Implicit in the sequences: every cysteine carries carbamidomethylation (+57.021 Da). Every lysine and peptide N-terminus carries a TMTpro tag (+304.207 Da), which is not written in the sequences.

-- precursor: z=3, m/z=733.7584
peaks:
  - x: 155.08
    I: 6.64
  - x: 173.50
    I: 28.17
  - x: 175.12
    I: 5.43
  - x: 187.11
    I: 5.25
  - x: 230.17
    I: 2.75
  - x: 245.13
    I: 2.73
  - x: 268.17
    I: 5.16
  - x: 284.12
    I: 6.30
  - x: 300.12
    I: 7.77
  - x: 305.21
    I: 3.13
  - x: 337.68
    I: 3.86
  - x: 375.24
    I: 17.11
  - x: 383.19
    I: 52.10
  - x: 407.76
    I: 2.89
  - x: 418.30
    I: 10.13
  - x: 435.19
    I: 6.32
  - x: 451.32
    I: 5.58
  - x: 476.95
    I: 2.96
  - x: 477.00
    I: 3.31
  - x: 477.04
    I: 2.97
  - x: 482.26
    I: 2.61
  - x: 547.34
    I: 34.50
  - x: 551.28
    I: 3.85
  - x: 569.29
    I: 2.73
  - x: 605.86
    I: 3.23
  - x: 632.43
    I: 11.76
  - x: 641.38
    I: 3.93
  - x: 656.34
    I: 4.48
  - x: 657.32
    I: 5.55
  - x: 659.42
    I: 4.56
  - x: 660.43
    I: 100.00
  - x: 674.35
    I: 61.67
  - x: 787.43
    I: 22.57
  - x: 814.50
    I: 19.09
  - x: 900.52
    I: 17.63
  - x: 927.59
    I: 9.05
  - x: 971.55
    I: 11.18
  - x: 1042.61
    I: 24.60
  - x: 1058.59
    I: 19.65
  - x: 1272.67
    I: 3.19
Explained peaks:
- 175.12: y1 +R
- 375.24: y3 +LS
- 674.35: y6 +PSD
- 337.68: y6++
- 787.43: y7 +L
- 900.52: y8 +L
- 971.55: y9 +A
- 1058.59: y10 +S
- 418.30: b1 +I
- 547.34: b2 +E
- 660.43: b3 +I
- 814.50: b5 +PG
- 927.59: b6 +L
- 1042.61: b7 +D
- 245.13: y2-NH3
- 656.34: y6-H2O
- 657.32: y6-NH3
- 632.43: a3
- 155.08: int PG
- 187.11: int VS
- 268.17: int IPG
- 300.12: int PSD
- 383.19: int PGLD
- 482.26: int PGLDV
- 569.29: int PGLDVS
- 305.21: whole tag
Proposed peptide: IEIPGLDVSALLPSDLSR [confident]
Modified residues: only the fixed ones; Chemical formula: C92[13C]7H168N22[15N]2O31; Precursor error: +2.3 ppm; Share of listed intensity explained: 85%; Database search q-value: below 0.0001; Residues whose order the peaks leave open: P4-G5, P13-D15, L16-S17

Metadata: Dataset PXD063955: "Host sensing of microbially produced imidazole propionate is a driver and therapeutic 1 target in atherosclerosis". The sample was obtained from Mus musculus. Proteolysis: trypsin. Fragmentation was carried out by HCD, with Orbitrap Fusion as the instrument.